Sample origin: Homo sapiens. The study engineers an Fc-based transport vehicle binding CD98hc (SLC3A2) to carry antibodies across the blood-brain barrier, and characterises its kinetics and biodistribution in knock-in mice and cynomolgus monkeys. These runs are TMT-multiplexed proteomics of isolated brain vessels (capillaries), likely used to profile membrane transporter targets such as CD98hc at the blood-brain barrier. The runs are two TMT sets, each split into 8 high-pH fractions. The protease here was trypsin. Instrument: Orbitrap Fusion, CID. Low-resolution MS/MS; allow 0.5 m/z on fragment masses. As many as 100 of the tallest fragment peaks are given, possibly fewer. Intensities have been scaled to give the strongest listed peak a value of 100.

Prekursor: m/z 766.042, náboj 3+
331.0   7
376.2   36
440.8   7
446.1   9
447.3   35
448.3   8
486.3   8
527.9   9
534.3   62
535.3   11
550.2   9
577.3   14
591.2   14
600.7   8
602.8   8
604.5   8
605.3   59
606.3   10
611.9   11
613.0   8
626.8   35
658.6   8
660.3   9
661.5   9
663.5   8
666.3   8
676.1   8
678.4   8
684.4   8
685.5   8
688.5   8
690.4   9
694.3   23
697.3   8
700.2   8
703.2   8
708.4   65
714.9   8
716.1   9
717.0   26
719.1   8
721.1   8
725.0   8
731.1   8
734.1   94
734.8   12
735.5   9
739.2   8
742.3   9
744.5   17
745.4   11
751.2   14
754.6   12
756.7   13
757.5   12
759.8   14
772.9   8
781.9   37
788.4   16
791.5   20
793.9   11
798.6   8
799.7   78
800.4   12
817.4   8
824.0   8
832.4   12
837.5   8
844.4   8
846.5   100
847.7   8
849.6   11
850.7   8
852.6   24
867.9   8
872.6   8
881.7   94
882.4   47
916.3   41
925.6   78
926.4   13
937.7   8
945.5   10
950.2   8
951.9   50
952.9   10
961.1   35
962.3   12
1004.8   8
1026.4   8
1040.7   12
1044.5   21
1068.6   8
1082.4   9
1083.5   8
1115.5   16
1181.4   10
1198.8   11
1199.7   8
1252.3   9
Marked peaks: y1 at 376.2 | y2 at 447.3 | y3 at 534.3 | y4 at 605.3 | y7 at 1044.5 | y8 at 1115.5 | y12 2+ at 788.4 | y13 2+ at 824.0 | y14 2+ at 852.6 | y18 2+ at 1040.7 | y18 3+ at 694.3 | b5 at 446.1 | b11 at 1082.4 | b12 at 1181.4 | b12 2+ at 591.2 | b13 2+ at 626.8 | b14 2+ at 708.4 | b15 2+ at 781.9 | b16 2+ at 846.5 | b17 2+ at 881.7 | b18 2+ at 925.6 | b19 2+ at 961.1 | y7-H2O at 1026.4 | b8-H2O at 703.2 | b15-H2O 2+ at 772.9 | b16-H2O 2+ at 837.5 | b19-H2O 2+ at 951.9 | y2 isotope at 448.3 | y3 isotope at 535.3 | y4 isotope at 606.3 | b11 isotope at 1083.5
Best hit: SEASAFGASHHVAYFEASAK(tmt)
Est. probability: 0.99
PTMs: a TMT 6/10/11-plex tag on K20; Intensity explained: 51%; Bond coverage: 14 of 19; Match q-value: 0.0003; Order not shown by the fragments: S1-E2, A3-A5, S9-H11